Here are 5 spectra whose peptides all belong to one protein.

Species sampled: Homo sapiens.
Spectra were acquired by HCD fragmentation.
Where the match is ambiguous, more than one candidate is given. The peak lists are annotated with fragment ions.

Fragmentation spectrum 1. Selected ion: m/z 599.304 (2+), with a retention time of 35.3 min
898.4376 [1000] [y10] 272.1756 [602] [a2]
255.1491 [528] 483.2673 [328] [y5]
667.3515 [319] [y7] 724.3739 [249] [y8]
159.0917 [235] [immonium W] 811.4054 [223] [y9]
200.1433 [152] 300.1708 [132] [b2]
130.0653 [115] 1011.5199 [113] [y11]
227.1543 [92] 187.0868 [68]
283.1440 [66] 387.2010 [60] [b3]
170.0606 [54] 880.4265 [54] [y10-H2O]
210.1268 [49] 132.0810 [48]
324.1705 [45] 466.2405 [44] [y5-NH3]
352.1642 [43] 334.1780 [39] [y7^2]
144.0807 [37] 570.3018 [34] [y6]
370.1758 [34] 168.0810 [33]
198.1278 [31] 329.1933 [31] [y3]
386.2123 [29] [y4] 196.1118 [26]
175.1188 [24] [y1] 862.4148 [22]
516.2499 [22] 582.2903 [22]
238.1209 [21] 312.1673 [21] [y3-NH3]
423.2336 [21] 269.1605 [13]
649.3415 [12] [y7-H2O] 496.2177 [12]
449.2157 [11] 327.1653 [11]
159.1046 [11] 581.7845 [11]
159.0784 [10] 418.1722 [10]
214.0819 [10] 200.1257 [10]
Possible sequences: {"WLSSGPSPGPGR": 0.99}

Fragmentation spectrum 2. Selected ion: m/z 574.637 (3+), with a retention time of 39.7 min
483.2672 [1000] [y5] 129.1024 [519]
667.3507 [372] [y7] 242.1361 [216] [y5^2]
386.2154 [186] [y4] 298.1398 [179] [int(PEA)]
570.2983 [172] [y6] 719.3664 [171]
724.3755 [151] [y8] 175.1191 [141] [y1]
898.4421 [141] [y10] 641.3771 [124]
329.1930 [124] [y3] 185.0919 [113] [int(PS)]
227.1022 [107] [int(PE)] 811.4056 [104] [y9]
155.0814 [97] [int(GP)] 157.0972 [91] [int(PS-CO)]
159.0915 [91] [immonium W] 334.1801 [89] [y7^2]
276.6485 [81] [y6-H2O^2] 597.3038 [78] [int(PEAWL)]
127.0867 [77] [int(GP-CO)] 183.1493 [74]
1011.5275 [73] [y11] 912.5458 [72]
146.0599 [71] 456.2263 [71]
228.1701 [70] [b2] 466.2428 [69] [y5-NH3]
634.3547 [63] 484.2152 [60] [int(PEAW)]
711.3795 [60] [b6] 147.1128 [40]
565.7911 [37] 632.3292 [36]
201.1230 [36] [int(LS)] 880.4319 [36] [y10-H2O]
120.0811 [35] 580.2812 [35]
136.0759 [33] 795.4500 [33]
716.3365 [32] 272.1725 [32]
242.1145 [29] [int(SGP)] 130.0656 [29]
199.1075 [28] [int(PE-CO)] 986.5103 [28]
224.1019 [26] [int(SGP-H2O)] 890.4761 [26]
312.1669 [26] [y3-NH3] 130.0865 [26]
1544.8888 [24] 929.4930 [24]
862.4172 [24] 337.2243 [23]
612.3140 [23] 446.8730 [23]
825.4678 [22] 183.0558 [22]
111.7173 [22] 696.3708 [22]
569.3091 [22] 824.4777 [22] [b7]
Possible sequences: {"VKPEAWLSSGPSPGPGR": 0.99}

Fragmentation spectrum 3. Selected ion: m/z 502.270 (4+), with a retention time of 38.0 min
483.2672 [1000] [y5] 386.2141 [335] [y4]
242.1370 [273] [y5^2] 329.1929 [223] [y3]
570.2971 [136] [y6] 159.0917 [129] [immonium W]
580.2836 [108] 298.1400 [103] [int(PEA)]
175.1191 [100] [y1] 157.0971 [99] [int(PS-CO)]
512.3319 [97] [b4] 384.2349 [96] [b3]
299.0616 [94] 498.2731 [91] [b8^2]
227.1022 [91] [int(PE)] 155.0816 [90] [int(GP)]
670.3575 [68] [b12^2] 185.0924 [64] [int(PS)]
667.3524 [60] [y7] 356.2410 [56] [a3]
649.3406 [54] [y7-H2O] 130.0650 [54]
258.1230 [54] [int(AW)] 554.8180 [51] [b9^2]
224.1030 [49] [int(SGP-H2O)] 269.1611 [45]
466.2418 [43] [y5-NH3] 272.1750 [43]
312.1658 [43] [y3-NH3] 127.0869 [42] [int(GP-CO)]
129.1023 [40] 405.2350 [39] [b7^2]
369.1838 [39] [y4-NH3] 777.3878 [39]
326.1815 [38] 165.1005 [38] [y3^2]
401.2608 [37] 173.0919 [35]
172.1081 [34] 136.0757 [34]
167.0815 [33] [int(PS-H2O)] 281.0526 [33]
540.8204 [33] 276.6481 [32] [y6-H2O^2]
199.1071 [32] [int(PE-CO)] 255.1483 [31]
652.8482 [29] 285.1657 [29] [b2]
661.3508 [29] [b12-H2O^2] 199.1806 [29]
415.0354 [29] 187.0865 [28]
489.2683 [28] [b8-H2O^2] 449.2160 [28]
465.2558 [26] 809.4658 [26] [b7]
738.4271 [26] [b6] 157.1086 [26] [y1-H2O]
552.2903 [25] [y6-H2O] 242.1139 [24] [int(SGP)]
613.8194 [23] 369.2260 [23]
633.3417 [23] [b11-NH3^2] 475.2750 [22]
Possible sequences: {"RQVKPEAWLSSGPSPGPGR": 0.99}

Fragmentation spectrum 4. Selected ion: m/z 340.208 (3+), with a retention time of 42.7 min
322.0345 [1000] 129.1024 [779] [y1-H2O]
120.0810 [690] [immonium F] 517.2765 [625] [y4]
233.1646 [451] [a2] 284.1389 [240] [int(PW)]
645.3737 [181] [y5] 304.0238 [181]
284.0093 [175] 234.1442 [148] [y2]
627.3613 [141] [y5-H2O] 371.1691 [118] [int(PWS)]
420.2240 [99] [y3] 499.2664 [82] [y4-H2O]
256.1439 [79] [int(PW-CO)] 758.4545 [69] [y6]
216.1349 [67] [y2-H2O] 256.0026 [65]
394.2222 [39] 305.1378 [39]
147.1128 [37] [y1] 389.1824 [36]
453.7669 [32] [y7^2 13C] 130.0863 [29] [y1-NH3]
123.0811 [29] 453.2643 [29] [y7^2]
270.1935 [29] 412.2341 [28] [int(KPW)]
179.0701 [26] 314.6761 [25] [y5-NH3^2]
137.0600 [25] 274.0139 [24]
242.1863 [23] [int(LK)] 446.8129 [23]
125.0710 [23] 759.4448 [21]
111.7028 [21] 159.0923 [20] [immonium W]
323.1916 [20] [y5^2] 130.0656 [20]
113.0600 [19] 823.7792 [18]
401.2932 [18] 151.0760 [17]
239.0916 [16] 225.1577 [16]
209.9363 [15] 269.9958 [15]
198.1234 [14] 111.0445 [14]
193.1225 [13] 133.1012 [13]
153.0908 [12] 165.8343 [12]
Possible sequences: {"IFLKPWSK": 0.99}

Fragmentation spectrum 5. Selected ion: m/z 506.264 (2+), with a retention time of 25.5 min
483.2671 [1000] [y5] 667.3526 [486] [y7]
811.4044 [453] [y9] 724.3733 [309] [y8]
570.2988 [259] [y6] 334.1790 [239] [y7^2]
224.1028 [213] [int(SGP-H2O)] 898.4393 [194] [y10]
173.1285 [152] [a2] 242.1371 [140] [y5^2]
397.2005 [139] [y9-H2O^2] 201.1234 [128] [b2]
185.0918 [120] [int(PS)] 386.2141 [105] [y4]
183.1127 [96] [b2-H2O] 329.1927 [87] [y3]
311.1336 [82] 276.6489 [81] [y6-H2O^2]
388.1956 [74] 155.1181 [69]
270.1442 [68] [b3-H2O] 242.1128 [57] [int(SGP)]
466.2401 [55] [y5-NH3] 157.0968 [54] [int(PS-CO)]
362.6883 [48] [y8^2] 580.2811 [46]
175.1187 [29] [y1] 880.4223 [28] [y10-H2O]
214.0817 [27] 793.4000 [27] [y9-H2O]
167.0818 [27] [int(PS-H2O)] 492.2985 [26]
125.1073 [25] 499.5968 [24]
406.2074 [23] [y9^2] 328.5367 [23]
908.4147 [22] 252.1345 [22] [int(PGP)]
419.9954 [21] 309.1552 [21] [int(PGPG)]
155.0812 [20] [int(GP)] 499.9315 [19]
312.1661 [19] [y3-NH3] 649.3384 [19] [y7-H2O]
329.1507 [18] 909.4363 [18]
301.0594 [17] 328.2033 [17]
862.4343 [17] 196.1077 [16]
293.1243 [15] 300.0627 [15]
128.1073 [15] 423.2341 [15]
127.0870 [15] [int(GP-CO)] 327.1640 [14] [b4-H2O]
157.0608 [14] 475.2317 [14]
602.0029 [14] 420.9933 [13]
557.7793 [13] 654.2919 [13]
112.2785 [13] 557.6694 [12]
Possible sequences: {"LSSGPSPGPGR": 0.99}

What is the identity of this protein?
T-cell surface glycoprotein CD1b (CD1B, P29016).

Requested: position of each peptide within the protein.
IFLKPWSK (66-73), RQVKPEAWLSSGPSPGPGR (201-219), VKPEAWLSSGPSPGPGR (203-219), WLSSGPSPGPGR (208-219), LSSGPSPGPGR (209-219).

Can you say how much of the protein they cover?
8% coverage, from 27 of 333 residues.